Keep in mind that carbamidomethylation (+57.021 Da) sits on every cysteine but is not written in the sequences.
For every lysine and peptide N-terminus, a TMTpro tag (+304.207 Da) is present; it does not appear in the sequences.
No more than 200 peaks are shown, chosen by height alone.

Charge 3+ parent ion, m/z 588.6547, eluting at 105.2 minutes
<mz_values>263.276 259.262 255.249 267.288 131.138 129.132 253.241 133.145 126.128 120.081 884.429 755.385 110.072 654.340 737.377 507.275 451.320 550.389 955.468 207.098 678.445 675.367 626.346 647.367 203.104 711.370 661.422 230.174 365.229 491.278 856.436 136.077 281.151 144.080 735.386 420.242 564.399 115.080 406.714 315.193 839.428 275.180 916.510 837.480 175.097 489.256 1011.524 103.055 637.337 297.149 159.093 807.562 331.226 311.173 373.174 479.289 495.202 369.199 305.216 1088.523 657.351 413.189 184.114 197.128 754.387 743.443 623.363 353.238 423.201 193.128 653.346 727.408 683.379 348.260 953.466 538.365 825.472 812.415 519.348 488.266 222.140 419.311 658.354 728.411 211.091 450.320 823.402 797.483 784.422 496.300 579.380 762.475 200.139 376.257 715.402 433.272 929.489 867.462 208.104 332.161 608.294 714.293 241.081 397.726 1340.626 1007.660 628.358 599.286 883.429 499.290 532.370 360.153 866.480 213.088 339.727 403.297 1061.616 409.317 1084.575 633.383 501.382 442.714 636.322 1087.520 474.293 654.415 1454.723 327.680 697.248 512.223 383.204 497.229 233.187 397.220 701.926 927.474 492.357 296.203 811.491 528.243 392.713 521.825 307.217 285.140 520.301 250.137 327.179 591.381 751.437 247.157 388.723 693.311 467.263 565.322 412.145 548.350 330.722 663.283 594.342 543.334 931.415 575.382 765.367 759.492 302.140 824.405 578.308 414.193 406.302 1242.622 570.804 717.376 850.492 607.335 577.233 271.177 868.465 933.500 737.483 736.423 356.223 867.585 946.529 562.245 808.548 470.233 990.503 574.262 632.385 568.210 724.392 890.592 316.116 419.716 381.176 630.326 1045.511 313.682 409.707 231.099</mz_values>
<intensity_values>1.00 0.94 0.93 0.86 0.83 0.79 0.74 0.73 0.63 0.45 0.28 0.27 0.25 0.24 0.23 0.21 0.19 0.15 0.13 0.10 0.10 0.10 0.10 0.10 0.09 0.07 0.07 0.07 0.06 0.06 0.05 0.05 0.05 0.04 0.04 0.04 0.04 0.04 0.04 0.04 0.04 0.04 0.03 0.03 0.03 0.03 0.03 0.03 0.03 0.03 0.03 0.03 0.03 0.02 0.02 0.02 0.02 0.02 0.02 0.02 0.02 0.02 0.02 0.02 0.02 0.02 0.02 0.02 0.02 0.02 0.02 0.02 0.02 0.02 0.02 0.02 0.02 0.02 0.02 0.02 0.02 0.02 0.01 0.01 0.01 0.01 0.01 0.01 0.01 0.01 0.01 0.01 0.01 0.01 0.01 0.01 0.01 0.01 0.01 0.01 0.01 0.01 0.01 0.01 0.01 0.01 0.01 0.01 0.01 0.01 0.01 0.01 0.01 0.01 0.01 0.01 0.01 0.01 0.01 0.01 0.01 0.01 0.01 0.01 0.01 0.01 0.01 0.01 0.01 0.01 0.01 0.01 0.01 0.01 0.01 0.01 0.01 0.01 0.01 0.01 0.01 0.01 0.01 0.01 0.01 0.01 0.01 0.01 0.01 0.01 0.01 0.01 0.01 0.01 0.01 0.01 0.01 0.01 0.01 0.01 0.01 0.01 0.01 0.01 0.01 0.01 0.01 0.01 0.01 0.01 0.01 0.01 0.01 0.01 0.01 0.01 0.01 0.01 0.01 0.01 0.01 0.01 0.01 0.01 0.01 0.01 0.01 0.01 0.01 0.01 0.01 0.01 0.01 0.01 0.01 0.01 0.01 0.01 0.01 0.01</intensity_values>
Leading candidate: DSFTEAMQVK (confidence 99%)
Monoisotopic mass: 1762.9421 Da
Precursor mass error: +0.1 ppm
Intensity explained: 42%
Cleavages seen: 9 of 9
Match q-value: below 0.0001
Source protein: Leucine-rich PPR motif-containing protein, mitochondrial (Lrpprc, G3GV47)
Organism: Cricetulus griseus
Precursor neutral mass: 1762.942 Da
Stretches of unproven order: none
Marked peaks: 120.081 [immonium F], 126.128 [tag reporter], 129.132 [tag reporter], 131.138 [tag reporter], 133.145 [tag reporter], 305.216 [cleaved tag], 339.727 [y3^2], 420.242 [b1], 451.320 [y1], 489.256 [b2-18], 507.275 [b2], 550.389 [y2], 626.346 [a3], 636.322 [b3-18], 654.340 [b3], 661.422 [y3-17], 678.445 [y3], 737.377 [b4-18], 755.385 [b4], 856.436 [a5], 884.429 [b5], 927.474 [a6], 955.468 [b6]

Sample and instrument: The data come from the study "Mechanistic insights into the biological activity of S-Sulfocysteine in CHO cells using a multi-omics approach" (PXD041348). The sample was obtained from Cricetulus griseus. Conditions of this sample: run type: fraction series; strain: CHO-K1 GS; material: cells; extract: tryptic peptides, high pH reversed-phase fraction; fraction: fraction 3. Digestion protease: trypsin. The mass spectrometer used for acquisition was timsTOF Pro.